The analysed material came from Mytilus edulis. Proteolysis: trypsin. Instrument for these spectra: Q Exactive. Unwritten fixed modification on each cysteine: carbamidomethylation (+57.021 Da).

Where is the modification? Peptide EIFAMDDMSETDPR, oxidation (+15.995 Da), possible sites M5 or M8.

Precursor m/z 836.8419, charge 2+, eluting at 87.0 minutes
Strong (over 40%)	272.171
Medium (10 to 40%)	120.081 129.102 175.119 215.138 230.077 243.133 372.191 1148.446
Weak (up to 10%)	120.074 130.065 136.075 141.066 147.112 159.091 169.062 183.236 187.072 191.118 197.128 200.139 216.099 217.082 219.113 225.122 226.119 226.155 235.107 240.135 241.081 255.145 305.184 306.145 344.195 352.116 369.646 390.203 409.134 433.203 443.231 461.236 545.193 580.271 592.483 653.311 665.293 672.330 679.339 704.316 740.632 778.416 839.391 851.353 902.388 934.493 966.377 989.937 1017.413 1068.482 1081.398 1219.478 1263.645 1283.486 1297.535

M8 is the site: EIFAMDDM[Oxidation]SETDPR. For y7+ at 851.353, y8+ at 966.377 and y9+ at 1081.398, M8 gives a match and placement on M5 gives none.

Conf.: confident
Fragment annotation: 175.119 y1+; 272.171 y2+; 704.316 y6+; 851.353 y7+; 966.377 y8+; 1081.398 y9+; 1283.486 y11+; 243.133 b2+; 390.203 b3+; 461.236 b4+; 255.145 y2-NH3+; 1017.413 y9-CH4SO+; 1148.446 y10-CH4SO+; 1219.478 y11-CH4SO+; 225.122 b2-H2O+; 372.191 b3-H2O+; 443.231 b4-H2O+; 215.138 a2+; 191.118 internal-FA-CO; 217.082 internal-SE; 219.113 internal-FA; 120.081 imm(F)